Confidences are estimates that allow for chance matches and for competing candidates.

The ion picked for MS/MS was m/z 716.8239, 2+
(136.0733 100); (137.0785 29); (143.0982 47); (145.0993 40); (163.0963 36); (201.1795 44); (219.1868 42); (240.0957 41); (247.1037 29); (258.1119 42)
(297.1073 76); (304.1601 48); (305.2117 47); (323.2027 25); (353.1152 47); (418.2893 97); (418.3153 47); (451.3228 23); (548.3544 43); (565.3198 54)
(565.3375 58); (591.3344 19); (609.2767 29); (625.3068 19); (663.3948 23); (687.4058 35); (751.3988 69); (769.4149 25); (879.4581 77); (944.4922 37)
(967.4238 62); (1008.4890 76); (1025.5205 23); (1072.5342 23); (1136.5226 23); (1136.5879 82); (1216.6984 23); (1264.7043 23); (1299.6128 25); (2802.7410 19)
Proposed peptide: (+304.21)-IM(+15.99)GEQEQYD, very high
Chemical formula: C53[13C]7H93N14[15N]O23S; Precursor error: -11.3 ppm; Backbone bonds with an ion: 7 of 8; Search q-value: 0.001; Measured neutral mass: 1431.633 Da; Specificity: one end was not made by the enzyme
Peak labels:
(136.0733 100) <Imm-Y>; (137.0785 29) <Imm-Y isotope>; (143.0982 47) <n/a>; (145.0993 40) <n/a>; (163.0963 36) <n/a>; (201.1795 44) <n/a>; (219.1868 42) <n/a>; (240.0957 41) <n/a>; (247.1037 29) <n/a>; (258.1119 42) <n/a>
(297.1073 76) <y2>; (304.1601 48) <n/a>; (305.2117 47) <tag ion>; (323.2027 25) <n/a>; (353.1152 47) <n/a>; (418.2893 97) <b1>; (418.3153 47) <n/a>; (451.3228 23) <n/a>; (548.3544 43) <n/a>; (565.3198 54) <n/a>
(565.3375 58) <b2>; (591.3344 19) <n/a>; (609.2767 29) <n/a>; (625.3068 19) <n/a>; (663.3948 23) <n/a>; (687.4058 35) <n/a>; (751.3988 69) <b4>; (769.4149 25) <n/a>; (879.4581 77) <b5>; (944.4922 37) <b6-CH4SO>
(967.4238 62) <n/a>; (1008.4890 76) <b6>; (1025.5205 23) <n/a>; (1072.5342 23) <n/a>; (1136.5226 23) <n/a>; (1136.5879 82) <n/a>; (1216.6984 23) <n/a>; (1264.7043 23) <n/a>; (1299.6128 25) <b8>; (2802.7410 19) <n/a>

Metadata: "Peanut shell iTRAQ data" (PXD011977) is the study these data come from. Species of origin: Arachis hypogaea. Experimental condition: run type: fraction series; material: shell; extract: high-pH reversed-phase peptide fraction; itraq channels: mixed treatment conditions. The protease here was trypsin. Acquisition was done on TripleTOF 5600.